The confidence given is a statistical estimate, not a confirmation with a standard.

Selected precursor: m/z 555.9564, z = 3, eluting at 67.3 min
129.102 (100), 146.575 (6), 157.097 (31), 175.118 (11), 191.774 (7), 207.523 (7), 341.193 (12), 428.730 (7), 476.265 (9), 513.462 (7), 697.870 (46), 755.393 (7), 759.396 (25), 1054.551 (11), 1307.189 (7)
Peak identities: 175.12 -> y1 +R | 476.27 -> y4 +MVA | 759.40 -> y6 +PW | 428.73 -> y7++ +P | 1054.55 -> y9 +PT | 697.87 -> y12++ +PSR | 755.39 -> y13++ +D | 157.10 -> b2 +GV | 129.10 -> a2 | 341.19 -> internal-PSR
First choice: GVDPSRPTPPWMVAR
Reliability: 99%
Elemental formula: C74H116N22O20S
Mass error: +1.0 ppm
Share of listed intensity explained: 88%
Cleavages seen: 7 of 14
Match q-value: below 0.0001
Observed mass: 1664.847 Da

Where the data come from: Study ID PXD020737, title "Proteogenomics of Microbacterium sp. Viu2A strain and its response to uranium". Biological source: Microbacterium sp. Sample details: strain: Viu2A. The enzyme used for digestion was trypsin. Measurements were performed with Q Exactive HF as the instrument.